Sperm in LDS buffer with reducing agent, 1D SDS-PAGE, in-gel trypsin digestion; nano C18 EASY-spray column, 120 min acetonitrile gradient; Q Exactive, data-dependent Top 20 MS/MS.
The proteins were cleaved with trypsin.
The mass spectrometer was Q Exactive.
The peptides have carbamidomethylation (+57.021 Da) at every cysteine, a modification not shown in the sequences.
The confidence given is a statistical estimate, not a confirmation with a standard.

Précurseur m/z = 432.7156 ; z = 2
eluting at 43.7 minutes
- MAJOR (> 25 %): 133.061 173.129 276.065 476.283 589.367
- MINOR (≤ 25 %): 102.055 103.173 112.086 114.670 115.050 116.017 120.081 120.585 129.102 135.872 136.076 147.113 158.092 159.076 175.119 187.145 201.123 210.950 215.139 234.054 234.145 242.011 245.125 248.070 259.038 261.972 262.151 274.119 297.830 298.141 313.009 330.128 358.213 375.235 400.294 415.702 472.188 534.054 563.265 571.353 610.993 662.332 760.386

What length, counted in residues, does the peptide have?
7 amino acid residues.

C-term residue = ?
Arginine, i.e. R.

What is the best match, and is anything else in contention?
DCLTLSR (confidence 99%)

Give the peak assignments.
476.28 [y4], 589.37 [y5], 276.07 [b2], 173.13 [internal-LS-28], 375.24 [y3], 175.12 [y1], 248.07 [a2], 262.15 [y2], 571.35 [y5-18], 245.13 [y2-17], 201.12 [internal-LS], 158.09 [y1-17], 215.14 [internal-LT], 187.15 [internal-LT-28], 472.19 [b4-18], 112.09 [imm R-17]

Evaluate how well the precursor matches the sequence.
The theoretical value, m/z 432.7158, yields a relative error of -0.5 ppm.

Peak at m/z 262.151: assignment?
That's y2 at m/z 262.151, in other words the last 2 residues (SR), charge 1+.

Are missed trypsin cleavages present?
None present.

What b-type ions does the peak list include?
b2.